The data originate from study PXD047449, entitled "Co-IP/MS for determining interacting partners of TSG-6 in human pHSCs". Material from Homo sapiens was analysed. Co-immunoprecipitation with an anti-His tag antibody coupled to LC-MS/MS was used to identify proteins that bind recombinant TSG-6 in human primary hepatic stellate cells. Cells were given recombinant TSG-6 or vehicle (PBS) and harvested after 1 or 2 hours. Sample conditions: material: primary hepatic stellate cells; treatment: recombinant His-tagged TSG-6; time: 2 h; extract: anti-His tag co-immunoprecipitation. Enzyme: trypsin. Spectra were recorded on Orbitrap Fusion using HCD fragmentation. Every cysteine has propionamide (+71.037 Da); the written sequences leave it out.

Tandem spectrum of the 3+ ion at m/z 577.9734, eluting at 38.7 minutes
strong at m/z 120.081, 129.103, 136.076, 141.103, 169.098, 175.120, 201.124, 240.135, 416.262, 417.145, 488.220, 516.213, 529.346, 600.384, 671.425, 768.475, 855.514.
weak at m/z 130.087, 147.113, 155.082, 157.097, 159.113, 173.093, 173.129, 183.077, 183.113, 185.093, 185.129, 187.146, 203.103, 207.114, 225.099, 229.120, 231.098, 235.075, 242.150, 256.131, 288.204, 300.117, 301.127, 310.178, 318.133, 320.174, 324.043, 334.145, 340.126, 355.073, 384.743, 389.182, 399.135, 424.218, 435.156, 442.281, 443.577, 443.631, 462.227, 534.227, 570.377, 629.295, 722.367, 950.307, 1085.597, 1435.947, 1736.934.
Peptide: EASM(+15.99)VITESPAALQLR
Certainty: secure
Mods: oxidation on M4
Formula: C73H126N20O26S
Precursor error: +6.4 ppm
Share of listed intensity explained: 59%
Measured neutral mass: 1730.898 Da
Stretches of unproven order: E1-M4, T7-E8
Interpreted peaks:
int PA-CO 141.10
int SP-CO 157.10
int PA 169.10
a2 173.09
y1 175.12
b2-H2O 183.08
int SP 185.09
int AL 185.13
int TE-CO 203.10
int TE 231.10
int SM(+15.99) 235.08
int PAA 240.14
int LQ 242.15
int SPA 256.13
y2 288.20
int TES-H2O 300.12
int TES 318.13
int SM(+15.99)V 334.15
y7 2+ 384.74
y3 416.26
b4-H2O 417.15
b4 435.16
b5-H2O 516.21
y4 529.35
b5 534.23
y5 600.38
b6-H2O 629.30
y6 671.43
y7 768.48
y8 855.51
y10 1085.60